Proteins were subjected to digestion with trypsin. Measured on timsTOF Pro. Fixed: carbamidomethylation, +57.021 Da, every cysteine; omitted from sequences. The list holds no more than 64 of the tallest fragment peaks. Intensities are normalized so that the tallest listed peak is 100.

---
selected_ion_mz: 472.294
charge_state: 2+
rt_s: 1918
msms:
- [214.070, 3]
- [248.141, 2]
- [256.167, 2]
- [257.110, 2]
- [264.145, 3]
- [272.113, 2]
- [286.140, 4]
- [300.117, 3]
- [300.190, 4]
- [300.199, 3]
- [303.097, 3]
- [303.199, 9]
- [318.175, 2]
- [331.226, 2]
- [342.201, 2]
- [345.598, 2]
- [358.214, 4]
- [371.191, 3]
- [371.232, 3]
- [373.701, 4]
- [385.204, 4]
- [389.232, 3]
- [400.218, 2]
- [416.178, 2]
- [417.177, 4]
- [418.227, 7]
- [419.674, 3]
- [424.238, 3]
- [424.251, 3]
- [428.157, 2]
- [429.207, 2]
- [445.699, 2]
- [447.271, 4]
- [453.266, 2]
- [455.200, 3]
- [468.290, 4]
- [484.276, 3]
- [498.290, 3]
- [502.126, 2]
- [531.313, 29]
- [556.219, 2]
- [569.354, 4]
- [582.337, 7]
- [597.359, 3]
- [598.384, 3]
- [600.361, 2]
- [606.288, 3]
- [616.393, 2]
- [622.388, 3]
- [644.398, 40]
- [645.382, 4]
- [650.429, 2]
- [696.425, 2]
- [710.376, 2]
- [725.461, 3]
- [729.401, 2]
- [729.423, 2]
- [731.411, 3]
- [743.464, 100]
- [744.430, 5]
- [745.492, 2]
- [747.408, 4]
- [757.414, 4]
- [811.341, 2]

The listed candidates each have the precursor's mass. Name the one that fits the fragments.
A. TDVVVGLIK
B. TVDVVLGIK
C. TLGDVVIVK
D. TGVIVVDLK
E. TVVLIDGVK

TVVLIDGVK, choice E. b and y ions with a match: 0 for A, 1 for B, 0 for C, 1 for D and 6 for E.

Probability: 99%
Annotated peaks: y3+ +GVK = 303.199, y4+ +D = 418.227, y5+ +I = 531.313, y6+ +L = 644.398, y7+ +V = 743.464, b3+ +TVV = 300.190, y4-H2O+ = 400.218, y7-H2O+ = 725.461, int IDG = 286.140, int LID = 342.201, int IDGV = 385.204